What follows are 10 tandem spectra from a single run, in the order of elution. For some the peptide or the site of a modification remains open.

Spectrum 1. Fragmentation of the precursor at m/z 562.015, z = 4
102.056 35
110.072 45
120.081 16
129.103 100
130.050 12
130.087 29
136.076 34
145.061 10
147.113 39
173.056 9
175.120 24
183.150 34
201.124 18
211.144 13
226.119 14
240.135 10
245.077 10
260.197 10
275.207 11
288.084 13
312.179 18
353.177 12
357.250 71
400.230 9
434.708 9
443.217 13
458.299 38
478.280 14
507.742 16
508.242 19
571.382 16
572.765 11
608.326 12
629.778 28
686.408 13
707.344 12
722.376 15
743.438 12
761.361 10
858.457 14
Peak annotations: 147.11 -> y(1) +K | 260.20 -> y(2) +I | 357.25 -> y(3) +P | 458.30 -> y(4) +T | 571.38 -> y(5) +I | 686.41 -> y(6) +D | 858.46 -> y(8) +N[+0.9840]G | 400.23 -> b(3) +KRD | 608.33 -> b(5) +HA | 722.38 -> b(6) +N | 443.22 -> b(7)^2 +Y | 507.74 -> b(8)^2 +E | 629.78 -> b(10)^2 +ED | 129.10 -> y(1)-18 | 130.09 -> y(1)-17 | 353.18 -> b(6)-17^2 | 434.71 -> b(7)-17^2 | 145.06 -> int(N[+0.9840]G-28) | 173.06 -> int(N[+0.9840]G) | 183.15 -> int(PI-28) | 211.14 -> int(PI) | 245.08 -> int(ED) | 288.08 -> int(N[+0.9840]GD) | 102.06 -> immonium E | 110.07 -> immonium H | 136.08 -> immonium Y | 508.24 -> b(8)^2+i
Possible sequences:
1. KRDHANYEEDEN[+0.9840]GDITPIK, secure, 99%
Calculated mass: 2244.0295 Da
Residues whose order the peaks leave open: K1-D3, H4-A5, E9-D10, N12-G13

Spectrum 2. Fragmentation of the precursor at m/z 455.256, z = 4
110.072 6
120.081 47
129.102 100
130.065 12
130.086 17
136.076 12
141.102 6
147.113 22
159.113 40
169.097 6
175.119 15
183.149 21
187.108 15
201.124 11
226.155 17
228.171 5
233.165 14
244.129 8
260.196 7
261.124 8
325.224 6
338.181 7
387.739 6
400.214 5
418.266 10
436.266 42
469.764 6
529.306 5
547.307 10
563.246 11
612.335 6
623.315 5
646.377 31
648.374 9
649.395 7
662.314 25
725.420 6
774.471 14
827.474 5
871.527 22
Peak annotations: 147.11 -> y(1) +K | 260.20 -> y(2) +L | 418.27 -> y(4) +GT | 547.31 -> y(5) +E | 646.38 -> y(6) +V | 774.47 -> y(7) +K | 387.74 -> y(7)^2 | 871.53 -> y(8) +P | 436.27 -> y(8)^2 | 228.17 -> b(2) +VK | 662.31 -> b(6) | 129.10 -> y(1)-18 | 130.09 -> y(1)-17 | 201.12 -> y(4)-17^2 | 159.11 -> int(VS-28) | 169.10 -> int(VS-18) | 187.11 -> int(VS) | 226.16 -> int(PK) | 325.22 -> int(VPK) | 612.34 -> int(PKVEGT) | 120.08 -> immonium F
Possible sequences:
1. VKGDFDVSVPKVEGTLK, secure, 99%
Calculated mass: 1816.9935 Da
Residues whose order the peaks leave open: V1-K2, G3-D6, V7-V9, G14-T15

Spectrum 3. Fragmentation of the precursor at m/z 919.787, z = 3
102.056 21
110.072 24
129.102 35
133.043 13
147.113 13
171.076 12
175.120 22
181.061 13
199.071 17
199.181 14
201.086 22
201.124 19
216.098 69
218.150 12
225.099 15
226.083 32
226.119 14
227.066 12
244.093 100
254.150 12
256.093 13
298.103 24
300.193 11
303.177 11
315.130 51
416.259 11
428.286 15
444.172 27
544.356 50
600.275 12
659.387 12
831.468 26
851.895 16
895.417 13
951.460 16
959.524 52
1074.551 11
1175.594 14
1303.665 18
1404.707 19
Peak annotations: 175.12 -> y(1) +R | 303.18 -> y(2) +Q | 416.26 -> y(3) +I | 544.36 -> y(4) +K | 659.39 -> y(5) +D | 831.47 -> y(7) +TA | 959.52 -> y(9) +GA | 1074.55 -> y(10) +D | 1175.59 -> y(11) +T | 1303.67 -> y(13) +GA | 1404.71 -> y(14) +T | 951.46 -> y(18)^2 | 244.09 -> b(2) +NE | 315.13 -> b(3) +A | 444.17 -> b(4) +E | 226.08 -> b(2)-18 | 227.07 -> b(2)-17 | 298.10 -> b(3)-17 | 216.10 -> a(2) | 201.09 -> int(EA) | 201.12 -> int(LS) | 225.10 -> int(SH) | 300.19 -> int(SLV) | 102.06 -> immonium E | 110.07 -> immonium H | 133.04 -> immonium C(cam)
Possible sequences:
1. NEAELSLVLSHC[+57.0215]TGATDGATADKIQR, secure, 99%
Calculated mass: 2756.3399 Da
Residues whose order the peaks leave open: N1-E2, L5-V8, L9-C12, G14-A15, G18-A19, T20-A21

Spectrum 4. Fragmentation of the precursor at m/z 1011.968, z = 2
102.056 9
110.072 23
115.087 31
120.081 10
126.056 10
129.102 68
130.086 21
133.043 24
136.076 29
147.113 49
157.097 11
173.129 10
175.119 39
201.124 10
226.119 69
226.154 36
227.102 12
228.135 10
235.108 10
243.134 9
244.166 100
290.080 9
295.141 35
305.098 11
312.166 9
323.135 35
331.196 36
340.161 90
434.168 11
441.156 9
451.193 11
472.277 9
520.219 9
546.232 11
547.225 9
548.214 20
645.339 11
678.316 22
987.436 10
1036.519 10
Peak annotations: 147.11 -> y(1) +K | 244.17 -> y(2) +P | 331.20 -> y(3) +S | 1036.52 -> y(9) | 323.14 -> b(3) +[-17.0265]-QNP | 451.19 -> b(4) +Q | 678.32 -> b(6) +NI | 987.44 -> b(9) +GDH | 129.10 -> y(1)-18 | 130.09 -> y(1)-17 | 226.15 -> y(2)-18 | 434.17 -> b(4)-17 | 547.23 -> b(5)-18 | 548.21 -> b(5)-17 | 295.14 -> a(3) | 173.13 -> int(SL-28) | 201.12 -> int(SL) | 226.12 -> int(PQ) | 228.14 -> int(NI) | 340.16 -> int(NPQ) | 441.16 -> int(GDHM) | 110.07 -> immonium H | 133.04 -> immonium C(cam)
Possible sequences:
1. [-17.0265]-QNPQNIGDHMLTC[+57.0215]SLSPK, probable, 90%
Calculated mass: 2021.9299 Da
Residues whose order the peaks leave open: Q1-P3, N5-I6, G7-H9, M10-L15

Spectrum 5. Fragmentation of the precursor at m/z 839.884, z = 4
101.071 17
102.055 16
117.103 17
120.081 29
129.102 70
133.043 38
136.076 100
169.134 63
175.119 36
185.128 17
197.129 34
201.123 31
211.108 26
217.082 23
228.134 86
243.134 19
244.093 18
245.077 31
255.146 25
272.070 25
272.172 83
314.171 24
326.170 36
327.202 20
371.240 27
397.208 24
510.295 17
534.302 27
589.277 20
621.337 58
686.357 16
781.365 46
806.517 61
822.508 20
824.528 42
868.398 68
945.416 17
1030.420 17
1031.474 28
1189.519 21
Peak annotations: 175.12 -> y(1) +R | 272.17 -> y(2) +P | 371.24 -> y(3) +V | 534.30 -> y(4) +Y | 621.34 -> y(5) +S | 781.37 -> y(6) +C[+57.0215] | 868.40 -> y(7) +S | 1189.52 -> y(10) +GTY | 228.13 -> b(2) +VQ | 327.20 -> b(3) +V | 1030.42 -> b(9) | 255.15 -> y(2)-17 | 211.11 -> b(2)-17 | 169.13 -> int(PV-28) | 185.13 -> int(AL) | 197.13 -> int(PV) | 244.09 -> int(QD) | 314.17 -> int(EAL) | 326.17 -> int(PVE) | 397.21 -> int(PVEA) | 510.30 -> int(PVEAL) | 101.07 -> immonium Q | 102.06 -> immonium E | 133.04 -> immonium C(cam) | 136.08 -> immonium Y
Possible sequences:
1. VQVQDNEGC[+57.0215]PVEALVKDNGN[+0.9840]GTYSC[+57.0215]SYVPR, uncertain, 45%
2. VQVQDNEGC[+57.0215]PVEALVKDN[+0.9840]GNGTYSC[+57.0215]SYVPR, uncertain, 40%
The site of the modification is ambiguous.

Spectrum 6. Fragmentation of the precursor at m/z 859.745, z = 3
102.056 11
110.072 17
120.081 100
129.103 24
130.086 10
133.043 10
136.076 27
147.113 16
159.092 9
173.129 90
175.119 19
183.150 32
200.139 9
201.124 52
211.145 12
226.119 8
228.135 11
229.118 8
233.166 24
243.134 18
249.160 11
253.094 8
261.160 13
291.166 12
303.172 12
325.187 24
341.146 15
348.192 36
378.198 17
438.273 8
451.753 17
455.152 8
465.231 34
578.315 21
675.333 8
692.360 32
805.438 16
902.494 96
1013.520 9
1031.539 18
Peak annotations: 147.11 -> y(1) +K | 291.17 -> y(3) +GS | 378.20 -> y(4) +S | 465.23 -> y(5) +S | 578.32 -> y(6) +L | 692.36 -> y(7) +N | 805.44 -> y(8) +L | 902.49 -> y(9) +P | 451.75 -> y(9)^2 | 1031.54 -> y(10) +E | 201.12 -> b(2) +SL | 348.19 -> b(3) +F | 129.10 -> y(1)-18 | 130.09 -> y(1)-17 | 675.33 -> y(7)-17 | 1013.52 -> y(10)-18 | 173.13 -> a(2) | 183.15 -> int(PL-28) | 200.14 -> int(LN-28) | 211.15 -> int(PL) | 228.14 -> int(LN) | 233.17 -> int(LF-28) | 243.13 -> int(LE) | 253.09 -> int(HD) | 261.16 -> int(LF) | 325.19 -> int(PLN) | 438.27 -> int(PLNL) | 455.15 -> int(HDSD) | 102.06 -> immonium E | 110.07 -> immonium H | 120.08 -> immonium F | 133.04 -> immonium C(cam)
Possible sequences:
1. SLFLEAAC[+57.0215]HDSDSLEPLNLSSGSK, probable, 90%
Calculated mass: 2576.2064 Da
Residues whose order the peaks leave open: S1-L2, L4-L14, G22-S23

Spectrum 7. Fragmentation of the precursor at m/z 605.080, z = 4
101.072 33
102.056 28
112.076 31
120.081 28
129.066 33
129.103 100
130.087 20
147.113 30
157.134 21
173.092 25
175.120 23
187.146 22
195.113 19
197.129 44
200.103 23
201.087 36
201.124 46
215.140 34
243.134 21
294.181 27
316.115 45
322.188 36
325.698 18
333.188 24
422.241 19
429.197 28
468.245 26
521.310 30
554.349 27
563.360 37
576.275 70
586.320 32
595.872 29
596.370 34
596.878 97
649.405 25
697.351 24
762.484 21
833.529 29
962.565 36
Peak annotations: 147.11 -> y(1) +K | 294.18 -> y(2) +F | 422.24 -> y(3) +Q | 521.31 -> y(4) +V | 649.41 -> y(5) +K | 762.48 -> y(6) +L | 833.53 -> y(7) +A | 962.57 -> y(8) +E | 243.13 -> b(2) +EI | 129.10 -> y(1)-18 | 130.09 -> y(1)-17 | 468.25 -> b(4)-18 | 697.35 -> b(6)-18 | 102.06 -> a(1) | 215.14 -> a(2) | 316.12 -> int(AED) | 429.20 -> int(LAED) | 101.07 -> immonium Q | 120.08 -> immonium F
Possible sequences:
1. EIKDTQAQLAEDIEALKVQFK, probable, 90%
Calculated mass: 2416.2850 Da
Residues whose order the peaks leave open: E1-I2, K3-I13

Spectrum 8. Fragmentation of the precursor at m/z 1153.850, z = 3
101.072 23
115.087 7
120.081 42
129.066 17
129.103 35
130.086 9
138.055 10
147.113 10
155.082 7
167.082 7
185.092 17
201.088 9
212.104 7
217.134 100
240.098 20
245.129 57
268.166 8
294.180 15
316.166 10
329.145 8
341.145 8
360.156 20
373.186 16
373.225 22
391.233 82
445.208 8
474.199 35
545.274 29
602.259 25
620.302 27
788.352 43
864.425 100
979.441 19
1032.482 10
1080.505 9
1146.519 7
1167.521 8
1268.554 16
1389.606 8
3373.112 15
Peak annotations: 147.11 -> y(1) +K | 294.18 -> y(2) +F | 391.23 -> y(3) +P | 620.30 -> y(6) +GGD | 864.43 -> y(8) +PF | 979.44 -> y(9) +D | 1080.51 -> y(10) +T | 1167.52 -> y(11) +S | 129.07 -> b(2) +GA | 341.15 -> b(4) +DP | 788.35 -> b(8) | 1032.48 -> b(10) +PF | 1389.61 -> b(13) +QND | 1146.52 -> b(21)^2 | 129.10 -> y(1)-18 | 130.09 -> y(1)-17 | 373.23 -> y(3)-18 | 545.27 -> y(5)-18 | 101.07 -> a(2) | 201.09 -> int(AE) | 217.13 -> int(PF-28) | 245.13 -> int(PF) | 316.17 -> int(PFA) | 329.15 -> int(AEQ) | 360.16 -> int(DPF) | 373.19 -> int(PFQ) | 445.21 -> int(PFAE) | 474.20 -> int(NDPF) | 602.26 -> int(PFQND) | 120.08 -> immonium F
Possible sequences:
1. GADPFKGDPFQNDPFAEQQTTSTDPFGGDPFK isolated at M+1, uncertain, 40%
2. GADPFKGDPFQNDPFAEQQ[+0.9840]TTSTDPFGGDPFK, outside chance, 25%
3. GADPFKGDPFQNDPFAEQ[+0.9840]QTTSTDPFGGDPFK, outside chance, 25%

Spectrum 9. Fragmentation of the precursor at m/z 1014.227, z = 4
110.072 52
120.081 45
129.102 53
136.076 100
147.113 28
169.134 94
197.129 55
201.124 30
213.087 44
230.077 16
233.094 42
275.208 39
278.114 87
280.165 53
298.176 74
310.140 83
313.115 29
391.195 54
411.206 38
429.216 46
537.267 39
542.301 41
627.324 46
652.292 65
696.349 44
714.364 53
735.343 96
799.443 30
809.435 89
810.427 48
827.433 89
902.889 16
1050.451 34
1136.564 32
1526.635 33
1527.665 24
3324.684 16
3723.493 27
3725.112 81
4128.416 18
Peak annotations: 147.11 -> y(1) +K | 275.21 -> y(2) +K | 735.34 -> y(6) | 1050.45 -> y(9) +AED | 1526.64 -> y(13) | 902.89 -> y(15)^2 +FM | 278.11 -> b(2) +YN | 391.20 -> b(3) +I | 627.32 -> b(5) +VH | 714.36 -> b(6) +S | 827.43 -> b(7) +L | 1136.56 -> b(10) +PPD | 129.10 -> y(1)-18 | 696.35 -> b(6)-18 | 809.44 -> b(7)-18 | 810.43 -> b(7)-17 | 799.44 -> a(7) | 169.13 -> int(PV-28) | 197.13 -> int(PV) | 201.12 -> int(SL) | 213.09 -> int(PD) | 230.08 -> int(ND) | 233.09 -> int(TM) | 280.17 -> int(SLP-18) | 298.18 -> int(SLP) | 310.14 -> int(PPD) | 429.22 -> int(PVTM) | 537.27 -> int(PPDIN) | 542.30 -> int(PVTMI) | 652.29 -> int(PPDIND) | 110.07 -> immonium H | 120.08 -> immonium F | 136.08 -> immonium Y
Possible sequences:
1. YNIVHSLPPDINDTEPVTMIFMGYQQAEDSEEDKK, probable, 90%
Calculated mass: 4052.8660 Da
Residues whose order the peaks leave open: Y1-N2, V4-H5, P8-D10, I11-I20, F21-M22, G23-Q26, A27-D29, S30-D33

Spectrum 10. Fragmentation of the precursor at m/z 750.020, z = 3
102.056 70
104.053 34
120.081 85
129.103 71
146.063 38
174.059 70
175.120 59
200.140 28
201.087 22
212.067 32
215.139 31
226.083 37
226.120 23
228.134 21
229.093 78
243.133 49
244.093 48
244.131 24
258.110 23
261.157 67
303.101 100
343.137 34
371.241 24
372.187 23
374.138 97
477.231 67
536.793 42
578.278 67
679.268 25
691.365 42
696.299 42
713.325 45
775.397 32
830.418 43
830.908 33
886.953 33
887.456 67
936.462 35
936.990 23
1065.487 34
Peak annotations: 261.16 -> y(2) +NK | 477.23 -> y(4) +SE | 578.28 -> y(5) +T | 691.37 -> y(6) +L | 936.46 -> y(8) +NM | 1065.49 -> y(9) +E | 229.09 -> b(2) +NN | 343.14 -> b(3) +N | 713.33 -> b(7) | 129.10 -> y(1)-18 | 244.13 -> y(2)-17 | 372.19 -> y(3)-18 | 212.07 -> b(2)-17 | 696.30 -> b(7)-17 | 258.11 -> int(DAA) | 102.06 -> immonium E | 104.05 -> immonium M
Possible sequences:
1. NNNIDAAIEN[+0.9840]IENMLTSENK, probable, 85%
2. NNNIDAAIENIENMLTSENK isolated at M+1, outside chance, 5%
Deamidation and a 13C precursor both add about 1 Da.
Calculated mass: 2247.0325 Da
Residues whose order the peaks leave open: I4-A7, I8-I11, N13-M14, S17-E18, N19-K20

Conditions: The sample is from Homo sapiens. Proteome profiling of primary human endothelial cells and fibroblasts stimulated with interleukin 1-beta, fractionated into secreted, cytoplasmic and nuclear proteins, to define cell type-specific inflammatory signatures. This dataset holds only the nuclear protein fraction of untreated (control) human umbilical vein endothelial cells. The peptides result from digestion with trypsin. Which fragmentation method? HCD.